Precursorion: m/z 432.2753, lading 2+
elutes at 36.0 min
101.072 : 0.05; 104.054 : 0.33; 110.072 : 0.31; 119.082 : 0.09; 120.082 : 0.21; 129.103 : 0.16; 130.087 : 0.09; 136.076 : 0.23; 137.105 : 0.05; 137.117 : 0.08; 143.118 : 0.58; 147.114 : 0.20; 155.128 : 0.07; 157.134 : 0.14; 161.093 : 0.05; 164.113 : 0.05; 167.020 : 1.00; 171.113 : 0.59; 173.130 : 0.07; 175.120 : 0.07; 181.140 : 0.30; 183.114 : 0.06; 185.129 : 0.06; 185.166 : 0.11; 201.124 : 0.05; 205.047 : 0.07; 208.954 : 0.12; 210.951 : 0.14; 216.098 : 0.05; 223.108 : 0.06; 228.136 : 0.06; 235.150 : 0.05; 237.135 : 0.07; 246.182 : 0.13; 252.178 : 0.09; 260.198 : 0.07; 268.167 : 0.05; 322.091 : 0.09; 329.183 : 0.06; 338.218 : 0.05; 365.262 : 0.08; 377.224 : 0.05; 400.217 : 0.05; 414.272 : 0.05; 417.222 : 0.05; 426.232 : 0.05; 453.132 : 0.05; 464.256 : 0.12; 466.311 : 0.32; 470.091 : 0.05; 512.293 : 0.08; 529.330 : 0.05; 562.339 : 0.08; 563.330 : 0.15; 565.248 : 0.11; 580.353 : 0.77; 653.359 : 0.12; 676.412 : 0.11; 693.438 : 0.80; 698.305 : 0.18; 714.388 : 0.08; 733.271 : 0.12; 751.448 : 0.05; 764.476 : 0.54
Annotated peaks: {"181.140": "y1", "252.178": "y2", "365.262": "y3", "466.311": "y4", "580.353": "y5", "693.438": "y6", "764.476": "y7", "171.113": "b2", "164.113": "y1-NH3", "235.150": "y2-NH3", "562.339": "y5-H2O", "563.330": "y5-NH3", "676.412": "y6-NH3", "338.218": "y6-H2O²⁺", "143.118": "a2", "157.134": "internal AL-CO", "185.129": "internal AL", "216.098": "internal NT", "228.136": "internal LN", "329.183": "internal LNT", "400.217": "internal ALNT"}
Interpretation: VALNTLAR(+6) [very high]
Mods: a heavy SILAC label on R8 | Elemental formula: C31[13C]6H68N12O11 | Theoretical neutral mass: 862.5332 Da | Precursor error: +3.3 ppm | Explained intensity: 48% | Bond coverage: 7 of 7 | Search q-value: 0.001 | Protein: Nicotinate-nucleotide pyrophosphorylase [carboxylating] (QPRT, Q15274) | Species: Homo sapiens | Neutral mass: 862.536 Da | Stretches of unproven order: none

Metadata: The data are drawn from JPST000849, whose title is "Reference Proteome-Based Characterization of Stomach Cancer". Sample source (organism): Homo sapiens. Sample conditions: strain: SNU-16; material: cells; health: stomach cancer; fraction: fraction 6. Digestion was done with trypsin. Mass spectrometer Q Exactive, fragmentation HCD.